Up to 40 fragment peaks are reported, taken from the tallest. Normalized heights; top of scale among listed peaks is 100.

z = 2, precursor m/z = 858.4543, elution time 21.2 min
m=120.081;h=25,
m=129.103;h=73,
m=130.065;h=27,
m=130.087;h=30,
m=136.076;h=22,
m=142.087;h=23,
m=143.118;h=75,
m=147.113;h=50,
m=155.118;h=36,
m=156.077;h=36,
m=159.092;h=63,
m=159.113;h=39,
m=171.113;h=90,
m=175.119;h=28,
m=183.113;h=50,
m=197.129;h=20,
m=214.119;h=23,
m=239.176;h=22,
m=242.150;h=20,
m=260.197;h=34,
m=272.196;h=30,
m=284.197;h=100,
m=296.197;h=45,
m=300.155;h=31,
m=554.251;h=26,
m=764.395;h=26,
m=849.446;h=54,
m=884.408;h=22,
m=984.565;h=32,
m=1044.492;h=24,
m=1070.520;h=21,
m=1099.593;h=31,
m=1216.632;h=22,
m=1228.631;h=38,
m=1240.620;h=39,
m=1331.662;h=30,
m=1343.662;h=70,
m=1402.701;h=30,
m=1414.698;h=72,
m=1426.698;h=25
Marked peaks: y1 (175.12), precursor-H2O^2+ (849.45), y10-NH3 (1070.52), b12 (1228.63), y13 (1402.70)
Possible sequences: {"KGKSEVEENGAVEIAR": 0.25, "AGLLHNILPSQSTDLH": 0.20, "something else": 0.55}
The fragments do not clearly separate these candidates.

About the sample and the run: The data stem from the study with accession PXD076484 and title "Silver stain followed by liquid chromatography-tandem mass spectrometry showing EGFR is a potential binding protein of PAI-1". The specimen is from Homo sapiens. Recorded for this sample: strain: Panc-1; material: pancreatic ductal adenocarcinoma cells; treatment: pull-down with bait Flag-PAI-1; extract: anti-Flag immunoprecipitate. Enzyme used for proteolysis: trypsin. Setup: Q Exactive Plus, HCD.